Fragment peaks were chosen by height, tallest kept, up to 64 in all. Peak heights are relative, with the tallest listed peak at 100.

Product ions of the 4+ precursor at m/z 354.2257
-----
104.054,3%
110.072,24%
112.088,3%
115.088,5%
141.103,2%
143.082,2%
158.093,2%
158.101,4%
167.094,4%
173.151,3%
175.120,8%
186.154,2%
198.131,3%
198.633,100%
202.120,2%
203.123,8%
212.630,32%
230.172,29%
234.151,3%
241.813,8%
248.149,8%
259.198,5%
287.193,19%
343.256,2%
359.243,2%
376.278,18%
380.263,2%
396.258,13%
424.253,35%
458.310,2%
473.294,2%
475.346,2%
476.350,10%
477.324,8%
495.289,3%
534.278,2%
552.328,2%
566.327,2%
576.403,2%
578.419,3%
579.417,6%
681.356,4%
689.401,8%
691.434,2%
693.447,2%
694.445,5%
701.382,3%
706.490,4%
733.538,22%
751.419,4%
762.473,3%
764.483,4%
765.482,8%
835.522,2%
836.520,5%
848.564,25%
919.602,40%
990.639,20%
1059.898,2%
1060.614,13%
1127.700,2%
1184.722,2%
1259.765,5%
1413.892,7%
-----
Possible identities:
* [+229.1629]-GHAADK[+229.1629]K[+229.1629] 0.99
Calculated monoisotopic mass: 1412.8708 Da; Precursor mass error: +2.0 ppm; Source protein: Small ribosomal subunit protein uS19 (rpsS, Q0K623); Residues: 82-88; Species: Cupriavidus necator; Precursor neutral mass: 1412.874 Da; Order not shown by the fragments: none
Annotation:
919.60,y4
424.25,b2
212.63,b2^2+
230.17,tag ion
848.56,y3
110.07,immonium H
733.54,y2
990.64,y5
287.19,b1
376.28,y1
396.26,a2
248.15,b3^2+
1413.89,prec
259.20,a1
115.09,int AA-CO
681.36,b5
495.29,b3
143.08,int AA
1127.70,y6
566.33,b4
473.29,int DK[+229.1629]

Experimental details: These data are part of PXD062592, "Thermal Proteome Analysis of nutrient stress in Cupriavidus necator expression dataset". The sample analysed here came from Cupriavidus necator H16. The sample was digested using trypsin. Run on Q Exactive. These are deconvoluted peaks, so an ion of higher charge, the precursor included, can appear at its 1+ m/z.